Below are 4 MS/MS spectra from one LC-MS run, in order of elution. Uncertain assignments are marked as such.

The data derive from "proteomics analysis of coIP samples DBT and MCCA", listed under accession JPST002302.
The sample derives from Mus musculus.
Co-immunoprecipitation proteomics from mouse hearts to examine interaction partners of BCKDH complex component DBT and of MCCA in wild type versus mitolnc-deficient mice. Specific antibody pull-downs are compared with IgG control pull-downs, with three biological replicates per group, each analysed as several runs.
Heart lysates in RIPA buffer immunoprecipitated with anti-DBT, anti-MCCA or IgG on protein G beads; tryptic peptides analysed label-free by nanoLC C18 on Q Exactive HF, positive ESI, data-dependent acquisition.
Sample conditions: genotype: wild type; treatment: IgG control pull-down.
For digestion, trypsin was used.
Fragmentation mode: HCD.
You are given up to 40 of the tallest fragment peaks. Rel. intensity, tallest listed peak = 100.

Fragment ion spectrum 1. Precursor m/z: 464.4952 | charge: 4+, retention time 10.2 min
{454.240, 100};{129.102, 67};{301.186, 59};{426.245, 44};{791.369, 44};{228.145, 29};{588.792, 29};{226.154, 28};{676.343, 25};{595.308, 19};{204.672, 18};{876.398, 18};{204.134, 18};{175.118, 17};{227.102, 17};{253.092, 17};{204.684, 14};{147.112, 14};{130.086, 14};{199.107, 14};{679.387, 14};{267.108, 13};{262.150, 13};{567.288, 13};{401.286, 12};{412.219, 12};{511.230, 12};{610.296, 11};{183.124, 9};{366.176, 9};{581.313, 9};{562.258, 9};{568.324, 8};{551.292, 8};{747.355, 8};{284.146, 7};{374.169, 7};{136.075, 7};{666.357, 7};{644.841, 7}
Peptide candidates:
- RAPEPKPEFHVHEPGK [almost certain, 99%]
Elemental formula: C84H127N25O23; Bond coverage: 9 of 15
Identified fragments:
454.24,b4
129.10,y1-18
301.19,y3
426.25,a4
228.15,b2
588.79,y10(2+)
226.15,int. PK
595.31,b10(2+)
204.13,y2
227.10,int. PE
147.11,y1
130.09,y1-17
199.11,int. PE-28
679.39,b6
267.11,int. HE
567.29,y5
412.22,y4-18
511.23,int. PEFH
610.30,int. PEFHV
366.18,int. VHE
551.29,b5
747.36,int. PEFHVH
284.15,y5(2+)
374.17,int. PEF
666.36,y6
644.84,b11(2+)

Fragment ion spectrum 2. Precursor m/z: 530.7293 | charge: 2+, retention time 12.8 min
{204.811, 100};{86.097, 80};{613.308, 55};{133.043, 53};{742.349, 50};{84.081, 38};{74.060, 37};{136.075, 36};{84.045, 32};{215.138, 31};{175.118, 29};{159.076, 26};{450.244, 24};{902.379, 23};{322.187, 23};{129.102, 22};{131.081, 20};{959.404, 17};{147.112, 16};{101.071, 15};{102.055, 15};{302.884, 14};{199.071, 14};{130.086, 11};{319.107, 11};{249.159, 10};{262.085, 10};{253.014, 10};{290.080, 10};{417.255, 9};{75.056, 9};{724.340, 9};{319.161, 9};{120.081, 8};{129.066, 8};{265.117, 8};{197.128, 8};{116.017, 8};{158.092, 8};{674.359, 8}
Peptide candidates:
- TGC[+57.0215]EYQFR [almost certain, 99%]
Elemental formula: C45H65N13O15S; Bond coverage: 7 of 7
Identified fragments:
613.31,y4
133.04,Imm-C(cam)
742.35,y5
74.06,a1
136.08,Imm-Y
84.05,Imm-E-18
175.12,y1
159.08,b2
450.24,y3
902.38,y6
322.19,y2
131.08,a2
959.40,y7
101.07,Imm-Q
102.06,Imm-E
319.11,b3
262.09,int. C[+57.0215]E-28
290.08,int. C[+57.0215]E
724.34,y5-18
120.08,Imm-F
158.09,y1-17

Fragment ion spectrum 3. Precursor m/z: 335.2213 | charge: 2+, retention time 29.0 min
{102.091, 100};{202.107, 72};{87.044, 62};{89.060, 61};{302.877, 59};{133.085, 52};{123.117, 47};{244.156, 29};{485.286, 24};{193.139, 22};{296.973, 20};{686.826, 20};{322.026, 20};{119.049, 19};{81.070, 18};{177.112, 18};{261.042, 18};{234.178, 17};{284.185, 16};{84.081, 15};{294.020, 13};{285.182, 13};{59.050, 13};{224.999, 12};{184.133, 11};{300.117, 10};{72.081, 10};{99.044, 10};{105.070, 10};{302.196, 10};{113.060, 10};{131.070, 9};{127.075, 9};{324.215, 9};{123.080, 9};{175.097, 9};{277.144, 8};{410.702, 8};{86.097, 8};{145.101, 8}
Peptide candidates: unknown

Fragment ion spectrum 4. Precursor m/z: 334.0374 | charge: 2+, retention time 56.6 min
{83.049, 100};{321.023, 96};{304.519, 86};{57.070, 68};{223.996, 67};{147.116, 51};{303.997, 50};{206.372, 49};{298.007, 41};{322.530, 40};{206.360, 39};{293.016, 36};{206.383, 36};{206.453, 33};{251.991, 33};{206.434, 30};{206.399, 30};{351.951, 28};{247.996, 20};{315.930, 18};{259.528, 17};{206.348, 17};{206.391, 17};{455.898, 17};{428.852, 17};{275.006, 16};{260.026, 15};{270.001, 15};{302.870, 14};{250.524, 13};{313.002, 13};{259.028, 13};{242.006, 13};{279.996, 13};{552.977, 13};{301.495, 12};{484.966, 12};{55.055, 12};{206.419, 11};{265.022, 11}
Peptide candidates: not identified